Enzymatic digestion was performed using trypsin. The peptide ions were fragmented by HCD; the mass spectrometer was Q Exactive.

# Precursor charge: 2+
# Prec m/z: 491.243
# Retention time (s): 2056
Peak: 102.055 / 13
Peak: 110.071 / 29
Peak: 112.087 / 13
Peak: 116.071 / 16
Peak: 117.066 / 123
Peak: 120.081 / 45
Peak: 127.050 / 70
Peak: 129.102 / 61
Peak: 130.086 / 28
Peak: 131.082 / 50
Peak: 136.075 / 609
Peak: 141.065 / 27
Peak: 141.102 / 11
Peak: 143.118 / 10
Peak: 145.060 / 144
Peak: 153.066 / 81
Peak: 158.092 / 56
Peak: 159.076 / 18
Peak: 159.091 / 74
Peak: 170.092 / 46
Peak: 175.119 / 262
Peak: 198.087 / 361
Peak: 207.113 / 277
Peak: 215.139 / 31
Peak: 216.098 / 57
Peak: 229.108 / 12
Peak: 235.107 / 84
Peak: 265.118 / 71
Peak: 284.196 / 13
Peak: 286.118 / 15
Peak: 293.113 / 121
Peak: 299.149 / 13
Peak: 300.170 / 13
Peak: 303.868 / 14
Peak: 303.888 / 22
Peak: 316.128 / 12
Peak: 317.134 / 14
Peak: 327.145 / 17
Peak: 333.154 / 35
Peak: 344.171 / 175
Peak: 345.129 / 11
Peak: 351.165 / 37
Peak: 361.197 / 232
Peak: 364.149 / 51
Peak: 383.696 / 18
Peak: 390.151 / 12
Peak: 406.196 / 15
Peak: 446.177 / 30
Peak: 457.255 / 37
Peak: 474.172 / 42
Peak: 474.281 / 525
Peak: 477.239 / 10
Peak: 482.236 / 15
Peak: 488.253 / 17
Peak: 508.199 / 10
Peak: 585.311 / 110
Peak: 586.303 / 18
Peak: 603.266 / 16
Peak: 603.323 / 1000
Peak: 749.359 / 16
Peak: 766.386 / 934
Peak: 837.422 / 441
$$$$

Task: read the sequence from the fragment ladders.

From precursor m/z 491.243 and charge 2+, the neutral mass comes to 980.471 Da.

y series, C-terminal end first, starting from the mass of water plus a proton (19.018):
y1 175.119: +156.101 = R
y2 361.197: +186.078 = W
y3 474.281: +113.084 = L/I
y4 603.323: +129.042 = E
y5 766.386: +163.063 = Y
y6 837.422: +71.036 = A
Subtract the last y ion from the whole peptide (MH+): 144.06 = a gap consistent with G + S

b series from the N-terminal end, starting value H+ (1.007):
b2 145.060: +144.053 = a gap consistent with G + S
b3 216.098: +71.038 = A
b5 508.199: +292.101 = a gap consistent with E + Y
Between the last b ion and the whole peptide (MH+ - H2O): 455.27 = a gap, not read here

These steps get as far as <gap 144.053>AYELWR, leaving the gaps open. Each L may be isoleucine.

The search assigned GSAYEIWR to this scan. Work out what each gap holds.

144.053 = GS (calculated 144.053)
Peptide mass: 980.472 Da (calculated).

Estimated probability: 99%
Identified fragments:
603.323	y_4
766.386	y_5
136.075	imm Y
474.281	y_3
837.422	y_6
198.087	b_3-H2O
207.113	int AY-CO
175.119	y_1
361.197	y_2
344.171	y_2-NH3
145.060	b_2
117.066	a_2
293.113	int YE
585.311	y_4-H2O
235.107	int AY
159.091	imm W
265.118	int YE-CO
127.050	b_2-H2O
216.098	b_3
158.092	y_1-NH3
364.149	int AYE
131.082	int SA-CO
457.255	y_3-NH3
141.065	int SA-H2O
586.303	y_4-NH3
159.076	int SA
383.696	y_5^2
749.359	y_5-NH3
406.196	int YEI
482.236	precursor-H2O^2
102.055	imm E
300.170	int IW
112.087	imm R-NH3
508.199	b_5